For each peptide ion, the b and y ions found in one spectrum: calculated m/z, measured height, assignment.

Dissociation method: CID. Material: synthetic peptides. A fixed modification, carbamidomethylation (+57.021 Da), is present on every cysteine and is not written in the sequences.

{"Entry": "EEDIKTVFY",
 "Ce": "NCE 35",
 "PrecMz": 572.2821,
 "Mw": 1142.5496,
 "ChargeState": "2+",
 "masses": [182.081, 259.092, 329.150, 374.119, 428.218, 443.239, 481.745, 487.203, 507.761, 529.266, 657.361, 716.346, 770.445, 815.415, 885.472, 962.483],
 "heights": [56.8, 5.7, 100.0, 2.3, 3.4, 4.5, 17.0, 5.7, 1.1, 13.6, 92.0, 1.1, 6.8, 15.9, 19.3, 28.4],
 "ann": ["y1", "b2", "y2", "b3", "y3", "y7++", "b8++", "b4", "y8++", "y4", "y5", "b6", "y6", "b7", "y7", "b8"]}

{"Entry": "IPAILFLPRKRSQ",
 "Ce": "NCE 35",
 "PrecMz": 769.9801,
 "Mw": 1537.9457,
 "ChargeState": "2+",
 "masses": [234.108, 282.181, 386.233, 390.210, 395.265, 442.775, 508.349, 511.331, 516.309, 518.305, 572.851, 575.379, 629.393, 653.430, 655.418, 664.912, 674.406, 696.946, 713.438, 865.555, 884.542, 1021.656, 1031.611, 1144.695, 1149.751, 1257.779, 1328.816, 1392.884, 1425.869],
 "heights": [2.7, 44.0, 2.7, 9.3, 41.3, 8.0, 22.7, 5.3, 8.0, 28.0, 9.3, 8.0, 13.3, 49.3, 60.0, 16.0, 18.7, 100.0, 41.3, 1.3, 18.7, 21.3, 26.7, 18.7, 14.7, 4.0, 4.0, 28.0, 1.3],
 "ann": ["y2", "b3", "y6++", "y3", "b4", "y7++", "b5", "b9++", "y8++", "y4", "y9++", "b10++", "y10++", "b11++", "b6", "y11++", "y5", "b12++", "y12++", "b8", "y7", "b9", "y8", "y9", "b10", "y10", "y11", "b12", "y12"]}

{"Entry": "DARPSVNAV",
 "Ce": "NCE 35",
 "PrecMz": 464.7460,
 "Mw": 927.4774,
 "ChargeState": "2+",
 "masses": [187.071, 189.123, 303.166, 343.172, 370.688, 406.206, 407.233, 586.320, 626.326, 740.369, 742.421, 811.406],
 "heights": [1.0, 4.0, 4.0, 10.0, 3.0, 100.0, 4.0, 9.0, 8.0, 10.0, 1.0, 19.0],
 "ann": ["b2", "y2", "y3", "b3", "b7++", "b8++", "y8++", "y6", "b6", "b7", "y7", "b8"]}

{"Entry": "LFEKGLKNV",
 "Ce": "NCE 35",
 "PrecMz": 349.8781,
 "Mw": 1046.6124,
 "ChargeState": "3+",
 "masses": [118.086, 232.129, 261.160, 265.668, 329.716, 360.224, 394.237, 408.753, 465.774, 467.771, 473.308, 530.330],
 "heights": [2.0, 1.0, 19.0, 1.0, 3.0, 3.0, 51.0, 3.0, 8.0, 100.0, 1.0, 3.0],
 "ann": ["y1", "y2", "b2", "y5++", "y6++", "y3", "y7++", "b7++", "b8++", "y8++", "y4", "y5"]}

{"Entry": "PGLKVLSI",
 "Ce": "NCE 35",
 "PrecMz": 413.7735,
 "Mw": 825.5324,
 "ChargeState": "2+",
 "masses": [132.102, 155.081, 219.134, 268.166, 304.710, 332.218, 348.226, 396.261, 431.286, 495.329, 559.381, 608.413, 672.465, 695.445, 729.487],
 "heights": [24.0, 20.0, 77.0, 15.0, 10.0, 11.0, 21.0, 46.0, 3.0, 21.0, 22.0, 100.0, 36.0, 72.0, 63.0],
 "ann": ["y1", "b2", "y2", "b3", "b6++", "y3", "b7++", "b4", "y4", "b5", "y5", "b6", "y6", "b7", "y7"]}

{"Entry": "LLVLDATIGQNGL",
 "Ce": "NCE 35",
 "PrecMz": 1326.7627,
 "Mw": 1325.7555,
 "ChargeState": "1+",
 "masses": [439.328, 488.246, 554.355, 601.330, 625.392, 702.378, 726.440, 773.415, 839.524, 888.442, 896.545, 1001.526, 1024.604, 1100.595, 1138.647, 1195.668, 1213.679],
 "heights": [7.0, 9.3, 11.6, 41.9, 14.0, 41.9, 65.1, 25.6, 100.0, 18.6, 23.3, 34.9, 76.8, 20.9, 97.7, 83.7, 2.3],
 "ann": ["b4", "y5", "b5", "y6", "b6", "y7", "b7", "y8", "b8", "y9", "b9", "y10", "b10", "y11", "b11", "b12", "y12"]}

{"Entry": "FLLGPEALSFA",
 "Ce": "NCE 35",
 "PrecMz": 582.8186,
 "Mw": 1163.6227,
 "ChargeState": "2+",
 "masses": [237.123, 261.160, 324.155, 374.244, 431.265, 437.239, 508.277, 528.318, 657.361, 728.398, 734.372, 791.393, 841.482, 904.477, 928.514, 1075.582],
 "heights": [19.0, 16.0, 45.0, 20.0, 5.0, 30.0, 11.0, 3.0, 15.0, 36.0, 7.0, 37.0, 100.0, 4.0, 31.0, 7.0],
 "ann": ["y2", "b2", "y3", "b3", "b4", "y4", "y5", "b5", "b6", "b7", "y7", "y8", "b8", "y9", "b9", "b10"]}

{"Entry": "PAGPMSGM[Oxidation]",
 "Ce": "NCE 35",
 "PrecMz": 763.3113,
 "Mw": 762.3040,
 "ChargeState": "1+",
 "masses": [310.107, 441.147, 454.212, 538.200, 541.244, 595.221, 598.265, 666.259],
 "heights": [9.0, 2.0, 27.0, 44.0, 33.0, 100.0, 22.0, 11.0],
 "ann": ["y3", "y4", "b5", "y5", "b6", "y6", "b7", "y7"]}